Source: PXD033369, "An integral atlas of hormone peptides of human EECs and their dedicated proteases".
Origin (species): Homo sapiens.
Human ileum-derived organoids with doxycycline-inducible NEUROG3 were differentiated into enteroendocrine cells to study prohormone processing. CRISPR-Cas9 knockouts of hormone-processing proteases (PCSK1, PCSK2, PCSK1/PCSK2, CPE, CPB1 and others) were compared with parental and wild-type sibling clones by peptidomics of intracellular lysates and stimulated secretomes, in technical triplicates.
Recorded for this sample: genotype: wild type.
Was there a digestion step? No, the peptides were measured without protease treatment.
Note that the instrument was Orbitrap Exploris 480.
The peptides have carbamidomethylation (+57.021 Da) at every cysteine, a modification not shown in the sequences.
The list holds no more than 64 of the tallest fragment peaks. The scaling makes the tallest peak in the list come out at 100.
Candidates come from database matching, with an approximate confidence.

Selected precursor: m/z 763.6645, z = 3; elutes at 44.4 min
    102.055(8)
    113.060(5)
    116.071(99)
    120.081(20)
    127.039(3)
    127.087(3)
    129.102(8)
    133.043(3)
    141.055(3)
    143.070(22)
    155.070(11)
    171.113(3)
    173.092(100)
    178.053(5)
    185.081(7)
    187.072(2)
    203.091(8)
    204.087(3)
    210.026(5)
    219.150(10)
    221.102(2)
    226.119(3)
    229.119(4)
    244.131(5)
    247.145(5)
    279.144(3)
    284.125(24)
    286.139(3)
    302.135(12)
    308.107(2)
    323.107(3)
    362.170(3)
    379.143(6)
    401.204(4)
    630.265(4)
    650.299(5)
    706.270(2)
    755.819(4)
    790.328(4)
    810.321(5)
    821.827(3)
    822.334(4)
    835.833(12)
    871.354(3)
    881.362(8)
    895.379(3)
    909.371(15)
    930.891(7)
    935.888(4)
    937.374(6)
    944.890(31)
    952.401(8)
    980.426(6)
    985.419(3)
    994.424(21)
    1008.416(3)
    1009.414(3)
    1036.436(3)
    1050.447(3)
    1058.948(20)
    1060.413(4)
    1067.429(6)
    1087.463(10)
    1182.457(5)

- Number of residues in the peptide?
  20 residues.

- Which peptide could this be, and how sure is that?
  1) FVDKCCAADDKEACFAVEGP: 0.99

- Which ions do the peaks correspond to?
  [(102.055, "immonium E"), (116.071, "y1"), (120.081, "immonium F"), (133.043, "immonium C(cam)"), (171.113, "internal AV"), (173.092, "y2"), (187.072, "internal AD"), (219.150, "a2"), (229.119, "internal VE"), (244.131, "internal DK"), (247.145, "b2"), (284.125, "y3-H2O"), (286.139, "internal VEG"), (302.135, "y3"), (308.107, "internal CF"), (362.170, "b3"), (379.143, "internal ACF"), (401.204, "y4"), (650.299, "b5"), (755.819, "b13++"), (810.321, "b6"), (835.833, "b14++"), (881.362, "b7"), (909.371, "b15++"), (935.888, "b16-H2O++"), (944.890, "b16++"), (952.401, "b8"), (985.419, "b17-H2O++"), (994.424, "b17++"), (1058.948, "b18++"), (1067.429, "b9"), (1087.463, "b19++"), (1182.457, "b10")]

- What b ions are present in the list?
  b2, b3, b5, b6, b7, b8, b9, b10, b13, b14, b15, b16, b17, b18 and b19.

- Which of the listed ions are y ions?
  y1, y2, y3 and y4.

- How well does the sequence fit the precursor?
  The calculated value is m/z 763.6589, and the resulting error is +7.4 ppm.